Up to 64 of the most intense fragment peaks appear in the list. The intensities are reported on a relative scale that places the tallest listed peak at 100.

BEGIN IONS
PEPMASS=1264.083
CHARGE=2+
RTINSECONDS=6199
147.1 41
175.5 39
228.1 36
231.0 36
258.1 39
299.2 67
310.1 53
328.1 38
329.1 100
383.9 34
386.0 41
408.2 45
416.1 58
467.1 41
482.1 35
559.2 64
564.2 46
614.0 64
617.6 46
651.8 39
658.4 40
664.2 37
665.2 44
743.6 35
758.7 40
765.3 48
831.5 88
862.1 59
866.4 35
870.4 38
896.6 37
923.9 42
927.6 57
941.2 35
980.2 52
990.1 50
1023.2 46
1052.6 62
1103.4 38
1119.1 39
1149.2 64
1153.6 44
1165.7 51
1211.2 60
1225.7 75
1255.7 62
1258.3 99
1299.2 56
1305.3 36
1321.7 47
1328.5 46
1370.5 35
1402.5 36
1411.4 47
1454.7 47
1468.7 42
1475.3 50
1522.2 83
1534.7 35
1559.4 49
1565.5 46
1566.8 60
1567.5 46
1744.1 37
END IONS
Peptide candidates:
1. LANLSMMSNPDDSVWTTTFSPGR, high, 90%
Molecular formula: C108H167N29O37S2 | Matched intensity: 16% | Backbone bonds with an ion: 9 of 22 | Measured neutral mass: 2526.151 Da
Explained peaks:
329.1 y3
416.1 y4
664.2 y6
765.3 y7
866.4 y8
1052.6 y9
1468.7 y13
1565.5 y14
299.2 b3

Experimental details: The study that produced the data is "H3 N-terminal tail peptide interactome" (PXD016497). The origin of the sample is Xenopus laevis. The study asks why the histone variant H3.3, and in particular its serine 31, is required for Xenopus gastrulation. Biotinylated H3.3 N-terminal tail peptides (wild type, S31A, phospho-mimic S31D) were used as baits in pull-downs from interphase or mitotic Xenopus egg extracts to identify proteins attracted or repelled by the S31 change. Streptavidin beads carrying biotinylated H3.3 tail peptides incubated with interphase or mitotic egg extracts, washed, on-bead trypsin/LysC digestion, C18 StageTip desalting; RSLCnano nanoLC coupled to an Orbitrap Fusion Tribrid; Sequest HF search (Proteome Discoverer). Sample conditions: material: egg extract; extract: biotinylated H3.3 N-terminal tail peptide pull-down, streptavidin beads. The proteins were cleaved with trypsin. Acquired with HCD fragmentation. Fragment masses are of low resolution, good to about 0.5 m/z.